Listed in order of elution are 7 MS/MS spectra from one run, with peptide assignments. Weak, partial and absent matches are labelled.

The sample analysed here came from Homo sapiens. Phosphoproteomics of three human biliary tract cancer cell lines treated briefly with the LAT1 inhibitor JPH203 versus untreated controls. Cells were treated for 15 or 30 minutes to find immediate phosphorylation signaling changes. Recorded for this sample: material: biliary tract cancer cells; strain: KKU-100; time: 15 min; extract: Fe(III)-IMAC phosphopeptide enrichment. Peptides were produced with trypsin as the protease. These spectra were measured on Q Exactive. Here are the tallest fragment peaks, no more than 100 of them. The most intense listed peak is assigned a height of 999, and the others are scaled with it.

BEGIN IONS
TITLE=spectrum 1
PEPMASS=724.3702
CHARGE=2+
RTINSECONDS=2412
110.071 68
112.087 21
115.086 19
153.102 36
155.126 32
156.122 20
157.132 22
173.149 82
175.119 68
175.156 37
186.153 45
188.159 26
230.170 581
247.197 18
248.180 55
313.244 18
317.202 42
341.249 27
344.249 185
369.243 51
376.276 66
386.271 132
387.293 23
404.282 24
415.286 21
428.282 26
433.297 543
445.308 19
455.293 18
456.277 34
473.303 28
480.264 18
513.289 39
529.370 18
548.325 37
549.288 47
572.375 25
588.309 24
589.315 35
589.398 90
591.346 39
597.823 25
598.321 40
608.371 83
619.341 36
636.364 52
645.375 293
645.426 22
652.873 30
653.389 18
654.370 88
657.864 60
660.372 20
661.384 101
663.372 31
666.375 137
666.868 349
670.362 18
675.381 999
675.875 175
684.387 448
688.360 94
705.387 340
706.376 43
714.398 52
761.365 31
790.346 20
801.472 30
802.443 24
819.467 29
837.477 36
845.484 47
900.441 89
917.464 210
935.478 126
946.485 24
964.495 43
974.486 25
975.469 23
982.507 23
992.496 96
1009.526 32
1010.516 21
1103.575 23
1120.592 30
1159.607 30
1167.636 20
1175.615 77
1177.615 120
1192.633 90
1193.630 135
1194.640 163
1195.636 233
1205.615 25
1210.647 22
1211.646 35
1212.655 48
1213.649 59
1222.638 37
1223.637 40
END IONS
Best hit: (+229.16)-RSYS(+79.97)PDGK(+229.16) (high, 99%)
Modified residues: a TMT 6/10/11-plex tag on the N-terminus, phosphorylation on S4 and a TMT 6/10/11-plex tag on K8
Formula: C54[13C]8H101N14[15N]2O21P
Mass error: -1.1 ppm
Protein: Matrin-3 (MATR3, P43243)
Species: Homo sapiens
What each peak is: 112.09 R-NH3 immonium; 230.17 cleaved tag; 376.28 y1; 386.27 b1; 415.29 y2-H2O; 433.30 y2; 445.31 a2; 455.29 b2-H2O; 456.28 b2-NH3; 473.30 b2; 548.33 y3; 608.37 a3; 619.34 b3-NH3; 636.36 b3; 645.38 y4; 675.38 prec-H3PO4 2+; 705.39 b4-H3PO4; 714.40 y5-H3PO4; 802.44 b5-H3PO4; 917.46 b6-H3PO4; 964.50 y7-H3PO4; 974.49 b7-H3PO4

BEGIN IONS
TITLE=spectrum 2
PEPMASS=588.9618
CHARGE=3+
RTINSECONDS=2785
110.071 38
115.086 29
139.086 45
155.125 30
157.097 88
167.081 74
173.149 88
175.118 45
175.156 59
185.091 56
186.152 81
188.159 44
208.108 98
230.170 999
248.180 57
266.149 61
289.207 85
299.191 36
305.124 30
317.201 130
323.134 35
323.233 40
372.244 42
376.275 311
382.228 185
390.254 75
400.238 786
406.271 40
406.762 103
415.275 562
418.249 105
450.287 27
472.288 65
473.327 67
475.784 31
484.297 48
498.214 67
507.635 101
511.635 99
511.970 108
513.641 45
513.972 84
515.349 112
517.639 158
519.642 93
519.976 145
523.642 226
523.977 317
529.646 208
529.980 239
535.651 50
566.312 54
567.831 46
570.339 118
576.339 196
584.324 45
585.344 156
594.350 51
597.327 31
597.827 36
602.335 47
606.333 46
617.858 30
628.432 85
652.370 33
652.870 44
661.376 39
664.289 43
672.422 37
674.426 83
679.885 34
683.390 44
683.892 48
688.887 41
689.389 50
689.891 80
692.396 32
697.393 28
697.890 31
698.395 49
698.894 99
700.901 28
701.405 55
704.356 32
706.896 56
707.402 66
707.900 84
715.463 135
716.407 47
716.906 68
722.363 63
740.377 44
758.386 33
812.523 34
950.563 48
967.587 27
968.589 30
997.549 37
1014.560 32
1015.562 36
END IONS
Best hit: (+229.16)-ST(+79.97)PSSS(+79.97)PSLRK(+229.16) (medium, 70%); else (+229.16)-ST(+79.97)PSS(+79.97)SPSLRK(+229.16) (very low, 15%); else (+229.16)-ST(+79.97)PS(+79.97)SSPSLRK(+229.16) (very low, 5%)
Protein: Protein Aster-A (GRAMD1A, Q96CP6)
Species: Homo sapiens
What each peak is under the best match: 230.17 cleaved tag; 289.21 a1; 317.20 b1; 323.23 y3 2+; 376.28 y1; 400.24 b2-H3PO4; 406.27 y5-H2O 2+; 406.76 y5-NH3 2+; 415.28 y5 2+; 498.21 b2; 515.35 y2-NH3; 584.32 b4-H3PO4; 585.34 y9-H3PO4 2+; 628.43 y3-NH3; 664.29 b4-H2O; 715.46 y4-NH3; 812.52 y5-NH3

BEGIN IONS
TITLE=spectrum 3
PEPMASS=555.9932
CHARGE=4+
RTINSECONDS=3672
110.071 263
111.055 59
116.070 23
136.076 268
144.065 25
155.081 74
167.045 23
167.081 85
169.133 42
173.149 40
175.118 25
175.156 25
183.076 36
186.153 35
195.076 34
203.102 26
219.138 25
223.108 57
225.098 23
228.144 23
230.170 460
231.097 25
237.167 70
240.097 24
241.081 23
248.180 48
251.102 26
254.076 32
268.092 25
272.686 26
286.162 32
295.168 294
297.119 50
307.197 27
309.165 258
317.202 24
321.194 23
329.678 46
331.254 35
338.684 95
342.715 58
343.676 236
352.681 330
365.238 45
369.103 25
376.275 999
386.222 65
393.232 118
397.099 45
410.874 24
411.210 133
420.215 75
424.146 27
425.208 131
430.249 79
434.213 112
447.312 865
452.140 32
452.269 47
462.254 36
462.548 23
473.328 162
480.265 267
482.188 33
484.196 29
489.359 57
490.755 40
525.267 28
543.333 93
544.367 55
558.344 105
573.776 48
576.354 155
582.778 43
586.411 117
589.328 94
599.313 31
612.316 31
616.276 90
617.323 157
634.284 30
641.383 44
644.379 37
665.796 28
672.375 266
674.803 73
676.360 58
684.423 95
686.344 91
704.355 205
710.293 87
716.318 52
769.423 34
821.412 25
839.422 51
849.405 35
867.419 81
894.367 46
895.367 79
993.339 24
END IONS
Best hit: (+229.16)-YSHSYLS(+79.97)DS(+79.97)DTEAK(+229.16) (medium, 65%); else (+229.16)-YSHSYLS(+79.97)DSDT(+79.97)EAK(+229.16) (very low, 30%)
Protein: Unconventional myosin-XVIIIa (MYO18A, Q92614)
Species: Homo sapiens
What each peak is under the best match: 110.07 H immonium; 136.08 Y immonium; 203.10 int. TE-CO; 223.11 int. SY-CO; 225.10 int. SH; 230.17 cleaved tag; 231.10 int. TE; 251.10 int. SY; 309.17 b3 2+; 343.68 b4-H2O 2+; 352.68 b4 2+; 365.24 a1; 376.28 y1; 393.23 b1; 425.21 b5-H2O 2+; 434.21 b5 2+; 447.31 y2; 452.27 a2; 462.25 b2-H2O; 480.27 b2; 490.76 b6 2+; 525.27 b7-H3PO4 2+; 558.34 y3-H2O; 576.35 y3; 582.78 b8-H3PO4 2+; 589.33 a3; 599.31 b3-H2O; 617.32 b3; 676.36 a4; 686.34 b4-H2O; 704.36 b4; 839.42 a5; 849.41 b5-H2O; 867.42 b5

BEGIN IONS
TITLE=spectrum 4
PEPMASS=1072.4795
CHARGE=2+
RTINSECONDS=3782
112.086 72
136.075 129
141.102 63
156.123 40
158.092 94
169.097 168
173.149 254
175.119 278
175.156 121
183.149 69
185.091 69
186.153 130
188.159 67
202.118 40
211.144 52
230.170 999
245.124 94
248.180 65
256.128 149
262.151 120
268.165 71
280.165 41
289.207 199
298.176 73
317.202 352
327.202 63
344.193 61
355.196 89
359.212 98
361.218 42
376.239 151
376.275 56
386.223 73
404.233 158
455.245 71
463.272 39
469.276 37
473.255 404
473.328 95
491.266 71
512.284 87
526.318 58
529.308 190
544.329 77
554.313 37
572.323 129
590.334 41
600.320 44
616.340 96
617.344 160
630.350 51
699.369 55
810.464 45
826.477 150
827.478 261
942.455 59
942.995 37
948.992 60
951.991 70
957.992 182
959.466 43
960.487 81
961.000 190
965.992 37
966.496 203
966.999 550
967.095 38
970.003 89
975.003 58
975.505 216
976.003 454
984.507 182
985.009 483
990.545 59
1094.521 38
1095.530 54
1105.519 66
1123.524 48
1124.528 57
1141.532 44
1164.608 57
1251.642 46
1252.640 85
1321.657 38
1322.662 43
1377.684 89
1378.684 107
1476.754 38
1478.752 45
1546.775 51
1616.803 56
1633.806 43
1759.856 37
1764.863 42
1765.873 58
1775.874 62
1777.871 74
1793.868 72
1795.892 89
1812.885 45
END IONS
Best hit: (+229.16)-SSSVGS(+79.97)S(+79.97)SSYPISPAVSR (very low, 25%); else (+229.16)-SSSVGS(+79.97)SS(+79.97)SYPISPAVSR (very low, 20%); else (+229.16)-SSSVGS(+79.97)SSS(+79.97)YPISPAVSR (very low, 15%); else (+229.16)-SSSVGS(+79.97)SSSY(+79.97)PISPAVSR (very low, 15%); else another sequence or form (very low, 25%)
What each peak is under the best match: 112.09 R-NH3 immonium; 136.08 Y immonium; 158.09 y1-NH3; 175.12 y1; 230.17 cleaved tag; 245.12 y2-NH3; 256.13 int. SPA; 262.15 y2; 268.17 int. PAV; 280.17 int. PIS-H2O; 289.21 a1; 298.18 int. PIS; 317.20 b1; 344.19 y3-NH3; 355.20 int. SPAV; 361.22 y3; 376.24 a2; 386.22 b2-H2O; 404.23 b2; 463.27 a3; 473.26 b3-H2O; 491.27 b3; 512.28 y5-NH3; 529.31 y5; 572.32 b4-H2O; 590.33 b4; 616.34 y6; 826.48 y8

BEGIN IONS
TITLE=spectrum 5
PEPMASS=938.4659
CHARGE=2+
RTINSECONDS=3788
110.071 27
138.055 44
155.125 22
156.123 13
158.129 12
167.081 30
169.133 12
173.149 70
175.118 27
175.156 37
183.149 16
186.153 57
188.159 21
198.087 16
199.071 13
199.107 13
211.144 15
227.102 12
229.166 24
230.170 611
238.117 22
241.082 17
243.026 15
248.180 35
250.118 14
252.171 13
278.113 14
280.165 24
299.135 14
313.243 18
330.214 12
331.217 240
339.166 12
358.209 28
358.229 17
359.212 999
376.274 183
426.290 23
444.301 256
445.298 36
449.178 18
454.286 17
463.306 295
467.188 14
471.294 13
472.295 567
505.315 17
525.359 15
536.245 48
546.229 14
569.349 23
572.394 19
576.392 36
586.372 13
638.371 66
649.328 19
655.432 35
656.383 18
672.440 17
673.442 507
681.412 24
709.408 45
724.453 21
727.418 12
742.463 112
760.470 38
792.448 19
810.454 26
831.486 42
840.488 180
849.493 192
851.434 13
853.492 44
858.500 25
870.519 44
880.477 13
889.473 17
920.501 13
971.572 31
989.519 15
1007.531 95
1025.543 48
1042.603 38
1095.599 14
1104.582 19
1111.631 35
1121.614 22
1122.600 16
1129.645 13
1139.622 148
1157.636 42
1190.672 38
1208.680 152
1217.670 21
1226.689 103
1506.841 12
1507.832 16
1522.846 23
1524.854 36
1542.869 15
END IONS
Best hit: (+229.16)-EIPS(+79.97)ATQS(+79.97)PISK(+229.16) (medium, 65%); else (+229.16)-EIPSAT(+79.97)QS(+79.97)PISK(+229.16) (very low, 30%)
Protein: Myb-binding protein 1A (MYBBP1A, Q9BQG0)
Species: Homo sapiens
What each peak is under the best match: 183.15 int. IP-CO; 211.14 int. IP; 230.17 cleaved tag; 331.22 a1; 359.21 b1; 376.27 y1; 444.30 a2; 445.30 y2-H2O; 449.18 int. IPS(+79.97)A; 454.29 b2-H2O; 463.31 y2; 472.30 b2; 569.35 b3; 576.39 y3; 638.37 b4-H3PO4; 655.43 y4-H2O; 673.44 y4; 709.41 b5-H3PO4; 742.46 y5-H3PO4; 810.45 b6-H3PO4; 870.52 y6-H3PO4; 889.47 prec-H3PO4 2+; 971.57 y7-H3PO4; 1042.60 y8-H3PO4

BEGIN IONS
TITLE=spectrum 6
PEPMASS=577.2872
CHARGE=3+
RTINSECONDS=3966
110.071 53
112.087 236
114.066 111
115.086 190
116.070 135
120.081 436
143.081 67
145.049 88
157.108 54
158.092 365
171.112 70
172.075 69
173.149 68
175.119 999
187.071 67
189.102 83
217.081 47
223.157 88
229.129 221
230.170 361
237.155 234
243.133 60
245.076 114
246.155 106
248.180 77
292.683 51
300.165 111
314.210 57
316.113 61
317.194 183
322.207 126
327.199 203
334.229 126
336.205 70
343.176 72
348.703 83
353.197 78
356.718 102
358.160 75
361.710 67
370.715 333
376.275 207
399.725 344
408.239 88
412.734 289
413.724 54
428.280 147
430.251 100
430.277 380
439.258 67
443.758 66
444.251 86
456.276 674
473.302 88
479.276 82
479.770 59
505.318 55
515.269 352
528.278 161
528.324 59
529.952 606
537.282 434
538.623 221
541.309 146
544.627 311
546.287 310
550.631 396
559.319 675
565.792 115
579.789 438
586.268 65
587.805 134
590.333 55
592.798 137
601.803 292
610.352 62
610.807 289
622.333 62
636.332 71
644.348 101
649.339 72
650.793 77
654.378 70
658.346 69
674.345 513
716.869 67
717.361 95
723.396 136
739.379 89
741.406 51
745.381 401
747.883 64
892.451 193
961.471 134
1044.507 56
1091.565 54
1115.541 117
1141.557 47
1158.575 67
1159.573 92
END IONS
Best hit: (+229.16)-SRPTS(+79.97)FADELAAR (fairly high, 85%); else (+229.16)-SRPT(+79.97)SFADELAAR (very low, 10%)
Modified residues: a TMT 6/10/11-plex tag on the N-terminus and phosphorylation on S5
Formula: C68[13C]4H118N20[15N]O26P
Mass error: -0.1 ppm
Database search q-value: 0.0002
What each peak is under the best match: 112.09 R-NH3 immonium; 115.09 int. AA-CO; 120.08 F immonium; 143.08 int. AA; 157.11 y1-H2O; 158.09 y1-NH3; 175.12 y1; 187.07 int. AD; 217.08 int. DE-CO; 229.13 y2-NH3; 230.17 cleaved tag; 237.16 b2 2+; 243.13 int. EL; 245.08 int. DE; 246.16 y2; 300.17 y3-NH3; 316.11 int. ADE; 317.19 y3; 327.20 b4-H2O 2+; 336.21 b4 2+; 358.16 int. DEL; 370.72 b5-H3PO4 2+; 430.28 y4; 444.25 b6-H3PO4 2+; 456.28 b2-NH3; 473.30 b2; 479.77 b7-H3PO4 2+; 537.28 b8-H3PO4 2+; 541.31 y5-H2O; 544.63 prec-H3PO4 3+; 559.32 y5; 586.27 b8 2+; 601.80 b9-H3PO4 2+; 650.79 b9 2+; 654.38 b4-NH3; 658.35 b10-H3PO4 2+; 674.35 y6; 745.38 y7; 892.45 y8; 961.47 y9-H3PO4; 1159.57 y11-H3PO4

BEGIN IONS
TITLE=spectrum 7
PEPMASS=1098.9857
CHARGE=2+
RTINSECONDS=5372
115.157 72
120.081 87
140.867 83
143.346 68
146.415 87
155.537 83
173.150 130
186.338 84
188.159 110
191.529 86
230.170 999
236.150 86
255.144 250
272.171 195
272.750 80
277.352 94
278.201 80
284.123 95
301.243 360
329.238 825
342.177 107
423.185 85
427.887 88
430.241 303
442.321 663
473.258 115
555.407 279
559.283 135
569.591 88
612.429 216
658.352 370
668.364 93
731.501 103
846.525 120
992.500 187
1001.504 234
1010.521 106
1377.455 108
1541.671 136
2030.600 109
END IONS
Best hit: (+229.16)-VLLGFSS(+79.97)DES(+79.97)DVEASPR (fairly high, 85%); else (+229.16)-VLLGFS(+79.97)S(+79.97)DESDVEASPR (very low, 5%); else (+229.16)-VLLGFS(+79.97)SDES(+79.97)DVEASPR (very low, 5%)
Modified residues: a TMT 6/10/11-plex tag on the N-terminus, phosphorylation on S7 and phosphorylation on S10
Formula: C85[13C]4H144N21[15N]O38P2
Mass error: -1.1 ppm
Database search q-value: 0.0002
Protein: Inner nuclear membrane protein Man1 (LEMD3, Q9Y2U8)
Species: Homo sapiens
What each peak is under the best match: 120.08 F immonium; 230.17 cleaved tag; 255.14 y2-NH3; 272.17 y2; 301.24 a1; 329.24 b1; 342.18 y3-NH3; 430.24 y4; 442.32 b2; 555.41 b3; 559.28 y5; 612.43 b4; 658.35 y6; 846.53 b6